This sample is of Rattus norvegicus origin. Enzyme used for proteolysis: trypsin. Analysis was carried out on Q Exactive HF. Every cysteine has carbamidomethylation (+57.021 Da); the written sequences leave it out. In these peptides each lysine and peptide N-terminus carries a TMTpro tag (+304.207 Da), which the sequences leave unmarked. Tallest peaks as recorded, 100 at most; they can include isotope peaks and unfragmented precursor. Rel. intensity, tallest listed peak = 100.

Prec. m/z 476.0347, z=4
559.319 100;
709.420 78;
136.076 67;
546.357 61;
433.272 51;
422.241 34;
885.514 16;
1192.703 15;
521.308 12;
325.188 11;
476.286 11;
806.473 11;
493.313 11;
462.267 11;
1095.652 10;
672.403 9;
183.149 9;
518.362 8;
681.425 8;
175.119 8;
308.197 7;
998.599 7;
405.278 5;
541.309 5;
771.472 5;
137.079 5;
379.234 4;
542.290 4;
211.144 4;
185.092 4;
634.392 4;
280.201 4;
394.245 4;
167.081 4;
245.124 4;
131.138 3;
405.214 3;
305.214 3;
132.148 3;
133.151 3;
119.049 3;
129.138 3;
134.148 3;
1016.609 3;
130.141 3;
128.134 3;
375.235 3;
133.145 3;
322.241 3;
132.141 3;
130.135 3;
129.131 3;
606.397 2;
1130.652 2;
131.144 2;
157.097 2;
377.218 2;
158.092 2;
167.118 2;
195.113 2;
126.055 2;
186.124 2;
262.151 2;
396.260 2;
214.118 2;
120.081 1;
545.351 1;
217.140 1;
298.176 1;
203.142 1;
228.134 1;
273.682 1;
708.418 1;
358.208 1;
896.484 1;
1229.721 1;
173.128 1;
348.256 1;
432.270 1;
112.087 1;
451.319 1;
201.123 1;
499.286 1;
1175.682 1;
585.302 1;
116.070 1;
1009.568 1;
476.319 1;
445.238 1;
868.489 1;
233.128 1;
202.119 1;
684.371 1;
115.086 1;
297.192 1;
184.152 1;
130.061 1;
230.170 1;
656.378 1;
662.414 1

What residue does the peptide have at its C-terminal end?
Residue: arginine (R).

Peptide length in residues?
14 amino acid residues.

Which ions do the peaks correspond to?
175.119 y1 +R; 262.151 y2 +S; 375.235 y3 +L; 462.267 y4 +S; 559.319 y5 +P; 672.403 y6 +L; 771.472 y7 +V; 885.514 y8 +N; 998.599 y9 +I; 1095.652 y10 +P; 1192.703 y11 +P; 433.272 b1 +Q; 546.357 b2 +I; 709.420 b3 +Y; 806.473 b4 +P; 1016.609 b6 +PI; 1130.652 b7 +N; 1229.721 b8 +V; 158.092 y1-NH3; 245.124 y2-NH3; 358.208 y3-NH3; 445.238 y4-NH3; 541.309 y5-H2O; 542.290 y5-NH3; 868.489 y8-NH3; 1175.682 y11-NH3; 405.278 a1; 518.362 a2; 681.425 a3; 157.097 PS-CO internal; 167.081 PS-H2O internal; 167.118 PP-CO internal; 173.128 SL-CO internal; 183.149 PI-CO internal; 185.092 PS internal; 186.124 NV-CO internal; 195.113 PP internal; 201.123 SL internal; 211.144 PI internal; 214.118 NV internal; 228.134 IN internal; 298.176 LPS internal; 308.197 PPI internal; 325.188 PIN internal; 422.241 PPIN internal; 521.308 PPINV internal; 634.392 PPINVL internal; 112.087 imm. R-NH3; 136.076 imm. Y; 305.214 cleaved tag; 128.134 reporter ion; 129.131 reporter ion; 129.138 reporter ion; 130.135 reporter ion; 130.141 reporter ion; 131.138 reporter ion; 131.144 reporter ion; 132.141 reporter ion; 132.148 reporter ion; 133.145 reporter ion; 133.151 reporter ion; 134.148 reporter ion; 137.079 imm. Y isotope; 184.152 PI-CO internal isotope

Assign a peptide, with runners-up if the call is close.
QIYPPINVLPSLSR (99%)

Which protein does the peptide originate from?
V-type proton ATPase subunit B, brain isoform (Atp6v1b2, P62815), residues 387 to 400.